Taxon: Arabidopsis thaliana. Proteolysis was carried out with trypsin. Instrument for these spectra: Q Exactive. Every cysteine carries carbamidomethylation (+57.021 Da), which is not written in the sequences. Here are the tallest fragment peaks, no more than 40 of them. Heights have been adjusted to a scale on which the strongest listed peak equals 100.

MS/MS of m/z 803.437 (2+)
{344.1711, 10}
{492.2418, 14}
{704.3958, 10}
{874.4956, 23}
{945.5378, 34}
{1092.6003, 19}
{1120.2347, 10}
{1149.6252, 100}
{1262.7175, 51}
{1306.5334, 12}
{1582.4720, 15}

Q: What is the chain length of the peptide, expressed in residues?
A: It contains 15 residues.

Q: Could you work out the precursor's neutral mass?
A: 1604.859 Da, from (m/z − 1.00728) × 2.

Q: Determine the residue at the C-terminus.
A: Arginine (R)

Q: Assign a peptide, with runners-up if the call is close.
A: SAGQLGFAGILVWMR - secure, 99%

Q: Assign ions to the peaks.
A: 492.2418 y3, 704.3958 y5, 874.4956 y7, 945.5378 y8, 1092.6003 y9, 1149.6252 y10, 1262.7175 y11

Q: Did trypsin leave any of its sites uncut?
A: The peptide contains none.

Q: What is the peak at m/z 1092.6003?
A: Identity of m/z 1092.6003: y9 - the last 9 residues (FAGILVWMR), charge 1+.

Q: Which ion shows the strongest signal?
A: For m/z 1149.6252, the assignment is y10: the last 10 residues (GFAGILVWMR), charge 1+.